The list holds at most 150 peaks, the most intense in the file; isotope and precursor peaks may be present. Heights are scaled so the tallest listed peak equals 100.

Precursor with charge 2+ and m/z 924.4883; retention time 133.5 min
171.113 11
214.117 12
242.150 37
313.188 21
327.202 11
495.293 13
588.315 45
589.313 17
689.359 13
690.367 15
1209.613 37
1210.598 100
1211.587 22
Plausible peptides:
1. VAAALNVPFFETPTGWK (0.90)
Monoisotopic mass: 1846.9618 Da | Precursor error: +0.1 ppm | Cleavages seen: 5 of 16 | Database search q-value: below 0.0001 | Protein: phosphoglucomutase (alpha-D-glucose-1,6-bisphosphate-dependent) (CHLRE_06g278210v5, A8J8Z1) | Location: 378-394 | Neutral mass: 1846.962 Da
What each peak is:
m/z 588.315: y5
m/z 242.150: b3
m/z 313.188: b4
m/z 689.359: y6
m/z 214.117: internal-NV
m/z 327.202: internal-LNV
m/z 171.113: b2

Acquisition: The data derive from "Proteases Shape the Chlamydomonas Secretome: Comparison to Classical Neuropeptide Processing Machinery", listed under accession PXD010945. The sample under study is from Chlamydomonas reinhardtii. Experimental condition: material: soluble secretome of mating gametes; extract: SDS-PAGE gel slice, tryptic digest. Cleavage enzyme: trypsin. Data were collected on Orbitrap Fusion.